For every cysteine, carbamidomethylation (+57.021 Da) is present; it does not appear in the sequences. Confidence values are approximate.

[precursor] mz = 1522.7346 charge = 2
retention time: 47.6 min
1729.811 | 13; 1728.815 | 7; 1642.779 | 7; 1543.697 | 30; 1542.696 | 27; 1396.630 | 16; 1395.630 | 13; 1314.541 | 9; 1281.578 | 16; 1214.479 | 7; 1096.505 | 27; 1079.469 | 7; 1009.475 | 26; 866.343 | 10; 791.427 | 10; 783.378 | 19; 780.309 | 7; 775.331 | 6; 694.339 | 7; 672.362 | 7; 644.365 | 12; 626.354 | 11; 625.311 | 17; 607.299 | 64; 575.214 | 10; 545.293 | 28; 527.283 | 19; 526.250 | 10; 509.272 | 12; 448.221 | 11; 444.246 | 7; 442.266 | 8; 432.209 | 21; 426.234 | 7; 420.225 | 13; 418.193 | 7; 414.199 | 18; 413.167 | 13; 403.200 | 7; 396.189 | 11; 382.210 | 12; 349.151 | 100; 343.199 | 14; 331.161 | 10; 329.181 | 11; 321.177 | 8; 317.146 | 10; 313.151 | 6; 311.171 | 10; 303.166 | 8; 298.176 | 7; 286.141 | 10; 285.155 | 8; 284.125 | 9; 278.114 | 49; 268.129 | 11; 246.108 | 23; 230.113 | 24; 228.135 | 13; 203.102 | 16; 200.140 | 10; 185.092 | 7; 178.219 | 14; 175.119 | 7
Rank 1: TTTQIVFPADELSVFNGQSPEGTW(ox)TFR (prob. 70%)
Precursor neutral mass: 3043.455 Da
Peak labels:
m/z 175.12: y1+
m/z 625.31: y4+
m/z 783.38: y6+
m/z 1009.48: y8+
m/z 1096.51: y9+
m/z 1281.58: y11+
m/z 1395.63: y12+
m/z 1542.70: y13+
m/z 203.10: b2+
m/z 432.21: b4+
m/z 545.29: b5+
m/z 644.37: b6+
m/z 791.43: b7+
m/z 607.30: y4-H2O+
m/z 185.09: b2-H2O+
m/z 286.14: b3-H2O+
m/z 414.20: b4-H2O+
m/z 527.28: b5-H2O+
m/z 626.35: b6-H2O+
m/z 284.13: internal PAD
m/z 313.15: internal QSP
m/z 331.16: internal TTQ
m/z 343.20: internal TQI
m/z 413.17: internal PADE
m/z 442.27: internal TQIV
m/z 444.25: internal TTQI
m/z 448.22: internal SVFN
m/z 526.25: internal PADEL
m/z 1396.63: y12+ M+1
m/z 1543.70: y13+ M+1

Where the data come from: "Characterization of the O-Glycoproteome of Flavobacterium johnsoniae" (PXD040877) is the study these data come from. The material is from Flavobacterium johnsoniae UW101. Conditions of this sample: strain: UW101; extract: SDS-PAGE gel bands, trypsin digest. Cleaved with trypsin. Source instrument: Orbitrap Fusion Lumos.